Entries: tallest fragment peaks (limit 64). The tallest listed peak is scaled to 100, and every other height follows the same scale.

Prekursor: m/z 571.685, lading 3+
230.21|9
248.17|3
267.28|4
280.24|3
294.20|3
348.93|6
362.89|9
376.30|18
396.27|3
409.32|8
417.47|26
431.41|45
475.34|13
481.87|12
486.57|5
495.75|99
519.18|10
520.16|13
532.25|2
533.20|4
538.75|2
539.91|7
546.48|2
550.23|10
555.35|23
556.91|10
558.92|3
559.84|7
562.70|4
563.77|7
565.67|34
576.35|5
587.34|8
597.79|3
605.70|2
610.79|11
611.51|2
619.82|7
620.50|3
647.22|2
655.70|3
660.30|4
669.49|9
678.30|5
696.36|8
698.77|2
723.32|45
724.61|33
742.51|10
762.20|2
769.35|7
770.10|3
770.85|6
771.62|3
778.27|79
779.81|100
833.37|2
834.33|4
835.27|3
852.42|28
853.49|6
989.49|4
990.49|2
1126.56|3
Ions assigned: 294.20 (b1^2), 376.30 (y1), 431.41 (b3^2), 475.34 (y2), 495.75 (b4^2 or y6^2), 563.77 (y7^2), 565.67 (precursor-H2O^3), 576.35 (y3), 587.34 (b1), 610.79 (b6-H2O^2), 619.82 (b6^2), 669.49 (b7^2), 696.36 (a2), 723.32 (y4), 724.61 (b2), 852.42 (y5), 853.49 (y5 M+1), 989.49 (y6), 1126.56 (y7)
What it could be:
- (tmt)-K(tmt)HHEFTVK(tmt)	0.99
Molecular formula: C71[13C]12H132N17[15N]3O18; Monoisotopic mass: 1712.0342 Da; Share of listed intensity explained: 47%; From protein: 40S ribosomal protein S6 (PAPYR_10162, A0ABQ8UC79); Residues: 184-191; Neutral mass: 1712.033 Da; Order not shown by the fragments: none

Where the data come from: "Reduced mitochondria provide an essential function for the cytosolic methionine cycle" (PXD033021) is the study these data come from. Organism(s): Paratrimastix pyriformis. The sample: material: cells; tmt channels: differential centrifugation subcellular fractions (LOPIT). The protease here was trypsin. Acquisition details: instrument Orbitrap Fusion, fragmentation CID. MS2 resolution: low (0.5 m/z tolerance).